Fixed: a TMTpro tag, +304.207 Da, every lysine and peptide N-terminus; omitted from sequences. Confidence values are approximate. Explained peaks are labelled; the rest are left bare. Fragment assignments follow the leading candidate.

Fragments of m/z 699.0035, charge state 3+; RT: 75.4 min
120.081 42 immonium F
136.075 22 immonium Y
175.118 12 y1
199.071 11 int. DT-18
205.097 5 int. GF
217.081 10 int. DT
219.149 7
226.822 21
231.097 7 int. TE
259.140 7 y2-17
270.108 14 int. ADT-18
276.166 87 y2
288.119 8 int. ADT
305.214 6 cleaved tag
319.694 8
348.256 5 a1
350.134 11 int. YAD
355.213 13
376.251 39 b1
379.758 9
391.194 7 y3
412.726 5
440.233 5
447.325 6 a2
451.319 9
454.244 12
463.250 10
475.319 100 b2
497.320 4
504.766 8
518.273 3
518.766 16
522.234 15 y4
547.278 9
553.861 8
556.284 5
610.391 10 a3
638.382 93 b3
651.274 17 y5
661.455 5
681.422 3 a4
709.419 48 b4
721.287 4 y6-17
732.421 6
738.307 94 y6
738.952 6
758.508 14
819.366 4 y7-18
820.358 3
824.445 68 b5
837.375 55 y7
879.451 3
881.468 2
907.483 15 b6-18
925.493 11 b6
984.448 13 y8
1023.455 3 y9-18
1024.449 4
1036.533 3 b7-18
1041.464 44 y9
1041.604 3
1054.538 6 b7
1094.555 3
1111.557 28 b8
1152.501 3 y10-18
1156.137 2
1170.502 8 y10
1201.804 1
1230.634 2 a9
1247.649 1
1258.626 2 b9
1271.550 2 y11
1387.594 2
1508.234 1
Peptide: AVYADTEGFVSEMDTR
Confidence: near certain, 99%
Modifications: only the fixed ones
Chemical formula: C84[13C]7H140N20[15N]2O32S
Cleavages seen: 15 of 15
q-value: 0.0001
Measured neutral mass: 2093.989 Da
Residues the ladder does not order: none

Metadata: Protein digestion was performed with trypsin. The instrument was Orbitrap Fusion Lumos.